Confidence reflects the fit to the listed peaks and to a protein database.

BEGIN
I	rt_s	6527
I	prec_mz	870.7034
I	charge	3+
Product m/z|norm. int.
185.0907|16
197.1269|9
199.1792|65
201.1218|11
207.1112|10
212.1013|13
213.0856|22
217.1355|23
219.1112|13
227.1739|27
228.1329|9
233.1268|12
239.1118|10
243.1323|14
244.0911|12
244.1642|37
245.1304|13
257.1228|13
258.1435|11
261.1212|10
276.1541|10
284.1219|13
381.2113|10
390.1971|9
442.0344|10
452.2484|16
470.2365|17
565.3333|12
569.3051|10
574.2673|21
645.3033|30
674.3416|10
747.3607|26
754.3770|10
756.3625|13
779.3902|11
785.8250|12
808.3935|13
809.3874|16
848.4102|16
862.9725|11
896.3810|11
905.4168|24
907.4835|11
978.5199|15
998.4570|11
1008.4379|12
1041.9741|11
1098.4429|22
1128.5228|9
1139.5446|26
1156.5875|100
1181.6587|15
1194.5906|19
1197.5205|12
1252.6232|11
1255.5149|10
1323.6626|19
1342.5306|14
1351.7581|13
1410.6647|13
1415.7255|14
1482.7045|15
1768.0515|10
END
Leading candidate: MLFTSNSDIC[Carbamidomethyl]VSSC[Carbamidomethyl]C[Carbamidomethyl]TGPYGEPK (confidence 90%)
Elemental formula: C108H168N28O39S4
Calculated monoisotopic mass: 2609.0906 Da
Precursor error: -0.9 ppm
Explained intensity: 15%
Bonds covered: 8 of 22
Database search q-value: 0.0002
Precursor neutral mass: 2609.088 Da
Identified fragments: {"217.1355": "a2", "244.1642": "y2", "245.1304": "b2", "747.3607": "y7", "848.4102": "y8", "896.3810": "b8", "1008.4379": "y9", "1255.5149": "y11", "1342.5306": "y12"}

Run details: Origin (species): Sparus aurata. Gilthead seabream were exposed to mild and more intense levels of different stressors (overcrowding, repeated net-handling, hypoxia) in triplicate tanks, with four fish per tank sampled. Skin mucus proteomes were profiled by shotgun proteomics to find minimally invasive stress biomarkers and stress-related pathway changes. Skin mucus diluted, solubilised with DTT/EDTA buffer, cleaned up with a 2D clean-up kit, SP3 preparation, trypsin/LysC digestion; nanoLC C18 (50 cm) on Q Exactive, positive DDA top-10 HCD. Sample conditions: material: skin mucus; treatment: hypoxia. Proteolytic enzyme: trypsin. Instrument for these spectra: Q Exactive.